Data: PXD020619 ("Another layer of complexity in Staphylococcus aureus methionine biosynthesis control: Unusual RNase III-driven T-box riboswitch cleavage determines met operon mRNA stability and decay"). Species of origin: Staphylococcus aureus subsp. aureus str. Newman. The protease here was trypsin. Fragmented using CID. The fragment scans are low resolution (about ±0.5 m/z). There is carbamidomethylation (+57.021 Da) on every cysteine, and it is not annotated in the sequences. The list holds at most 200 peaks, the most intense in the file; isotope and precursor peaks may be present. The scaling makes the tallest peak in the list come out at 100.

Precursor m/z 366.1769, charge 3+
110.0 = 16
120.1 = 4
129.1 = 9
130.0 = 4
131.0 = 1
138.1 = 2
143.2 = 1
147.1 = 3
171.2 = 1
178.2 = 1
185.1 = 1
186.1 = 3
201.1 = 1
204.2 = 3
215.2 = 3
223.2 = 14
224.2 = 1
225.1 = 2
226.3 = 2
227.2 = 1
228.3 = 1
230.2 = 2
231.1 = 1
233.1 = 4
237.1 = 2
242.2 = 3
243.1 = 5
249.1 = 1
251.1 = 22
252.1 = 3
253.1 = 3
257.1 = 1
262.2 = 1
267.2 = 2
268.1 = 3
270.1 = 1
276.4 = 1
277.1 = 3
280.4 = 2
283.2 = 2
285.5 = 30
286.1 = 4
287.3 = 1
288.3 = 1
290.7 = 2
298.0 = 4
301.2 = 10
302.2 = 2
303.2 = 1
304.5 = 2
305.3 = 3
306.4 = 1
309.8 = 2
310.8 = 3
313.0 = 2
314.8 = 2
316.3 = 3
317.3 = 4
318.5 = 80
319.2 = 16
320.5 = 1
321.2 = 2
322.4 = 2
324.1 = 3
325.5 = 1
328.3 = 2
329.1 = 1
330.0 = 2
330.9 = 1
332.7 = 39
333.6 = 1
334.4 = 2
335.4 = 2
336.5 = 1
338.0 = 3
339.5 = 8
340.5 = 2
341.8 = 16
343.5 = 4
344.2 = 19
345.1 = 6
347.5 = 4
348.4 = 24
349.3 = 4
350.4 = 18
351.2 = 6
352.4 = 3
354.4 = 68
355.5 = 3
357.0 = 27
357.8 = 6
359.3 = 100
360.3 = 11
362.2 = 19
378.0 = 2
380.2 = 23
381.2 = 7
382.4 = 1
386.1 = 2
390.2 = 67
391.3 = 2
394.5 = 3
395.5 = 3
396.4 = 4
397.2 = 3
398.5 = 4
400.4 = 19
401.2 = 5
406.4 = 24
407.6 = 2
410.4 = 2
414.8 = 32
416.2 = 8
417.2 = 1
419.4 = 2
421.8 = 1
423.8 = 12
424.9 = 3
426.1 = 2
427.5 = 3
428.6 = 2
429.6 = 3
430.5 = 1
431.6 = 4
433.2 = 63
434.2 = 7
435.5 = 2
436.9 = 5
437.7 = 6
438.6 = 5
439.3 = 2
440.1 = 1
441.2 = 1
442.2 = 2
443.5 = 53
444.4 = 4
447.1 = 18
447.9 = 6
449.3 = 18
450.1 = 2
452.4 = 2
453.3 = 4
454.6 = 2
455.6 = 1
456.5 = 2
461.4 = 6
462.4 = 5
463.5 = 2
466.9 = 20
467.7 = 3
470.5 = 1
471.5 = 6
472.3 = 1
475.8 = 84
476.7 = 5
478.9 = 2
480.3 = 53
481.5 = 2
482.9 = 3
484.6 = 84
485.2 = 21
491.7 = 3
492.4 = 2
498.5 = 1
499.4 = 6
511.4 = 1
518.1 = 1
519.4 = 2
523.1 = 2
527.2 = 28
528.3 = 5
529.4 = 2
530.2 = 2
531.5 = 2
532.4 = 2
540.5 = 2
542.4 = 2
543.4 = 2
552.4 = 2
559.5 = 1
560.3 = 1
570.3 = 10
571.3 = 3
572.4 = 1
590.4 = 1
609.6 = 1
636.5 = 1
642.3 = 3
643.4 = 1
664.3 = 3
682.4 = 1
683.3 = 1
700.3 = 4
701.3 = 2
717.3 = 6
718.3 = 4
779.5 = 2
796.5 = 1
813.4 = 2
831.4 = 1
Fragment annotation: 147.1 [y1 +K], 204.2 [y2 +G], 433.2 [y4 +DN], 570.3 [y5 +H], 285.5 [y5++], 717.3 [y6 +F], 359.3 [y6++], 423.8 [y7++ +E], 480.3 [y8++ +I], 251.1 [b2 +HI], 380.2 [b3 +E], 527.2 [b4 +F], 664.3 [b5 +H], 332.7 [b5++], 390.2 [b6++ +D], 447.1 [b7++ +N], 475.8 [b8++ +G], 129.1 [y1-H2O], 301.2 [y3-NH3], 416.2 [y4-NH3], 350.4 [y6-H2O++], 414.8 [y7-H2O++], 362.2 [b3-H2O], 466.9 [b8-H2O++], 223.2 [a2], 110.0 [imm H], 120.1 [imm F], 417.2 [y4-NH3 isotope], 434.2 [y4 isotope], 528.3 [b4 isotope], 571.3 [y5 isotope]
Assignment: HIEFHDNGK, confident
Formula: C48H69N15O15
Monoisotopic mass: 1095.5098 Da
Matched intensity: 46%
Cleavages seen: 8 of 8
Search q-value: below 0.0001
From protein: Uncharacterized protein SAV1921 (SAV1921, Q99SW6)